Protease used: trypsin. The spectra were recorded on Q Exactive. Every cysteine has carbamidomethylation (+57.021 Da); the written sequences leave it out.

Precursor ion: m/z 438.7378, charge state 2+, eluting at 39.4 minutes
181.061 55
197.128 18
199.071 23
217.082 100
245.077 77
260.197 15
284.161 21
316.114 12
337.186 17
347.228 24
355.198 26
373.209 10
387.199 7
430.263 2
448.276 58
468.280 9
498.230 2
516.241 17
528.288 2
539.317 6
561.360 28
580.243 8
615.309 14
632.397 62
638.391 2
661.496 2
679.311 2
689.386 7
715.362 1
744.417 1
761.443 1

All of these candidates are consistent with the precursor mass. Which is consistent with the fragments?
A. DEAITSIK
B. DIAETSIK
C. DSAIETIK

DEAITSIK, choice A. b and y ion matches: 8 for A, 4 for B and 2 for C.

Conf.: confident
Peak labels: {"260.197": "y_2 +IK", "347.228": "y_3 +S", "448.276": "y_4 +T", "561.360": "y_5 +I", "632.397": "y_6 +A", "761.443": "y_7 +E", "245.077": "b_2 +DE", "316.114": "b_3 +A", "430.263": "y_4-H2O", "744.417": "y_7-NH3", "217.082": "a_2", "373.209": "internal AITS"}